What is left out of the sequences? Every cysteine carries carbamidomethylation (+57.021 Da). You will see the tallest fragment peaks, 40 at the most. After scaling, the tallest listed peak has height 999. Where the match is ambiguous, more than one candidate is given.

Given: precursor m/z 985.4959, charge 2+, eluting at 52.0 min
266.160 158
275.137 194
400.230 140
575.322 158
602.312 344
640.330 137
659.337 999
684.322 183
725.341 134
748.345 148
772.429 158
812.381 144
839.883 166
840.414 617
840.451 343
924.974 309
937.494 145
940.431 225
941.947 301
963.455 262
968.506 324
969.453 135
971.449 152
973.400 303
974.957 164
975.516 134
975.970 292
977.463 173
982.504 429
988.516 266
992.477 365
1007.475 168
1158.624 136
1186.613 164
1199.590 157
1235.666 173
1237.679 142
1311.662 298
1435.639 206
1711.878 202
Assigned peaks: 602.31: y5, 659.34: y6, 684.32: b6, 772.43: y7, 812.38: b7, 1158.62: y10, 1311.66: b11
Top candidate: PLDETQQSWLLGPTEQK [probable, 85%]
Modifications: none
Precursor error: -1.0 ppm
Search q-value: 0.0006
Residues the ladder does not order: P1-Q6, S8-L10, P13-K17

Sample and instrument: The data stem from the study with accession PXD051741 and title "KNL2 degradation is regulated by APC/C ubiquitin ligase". organism=Arabidopsis thaliana. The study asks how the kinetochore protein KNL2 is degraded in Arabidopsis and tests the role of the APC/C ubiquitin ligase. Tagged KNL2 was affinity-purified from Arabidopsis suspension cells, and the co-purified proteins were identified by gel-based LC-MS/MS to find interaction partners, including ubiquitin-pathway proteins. Sample details: extract: IgG bead affinity purification, in-gel tryptic digest. Digestion: trypsin. Acquired on maXis.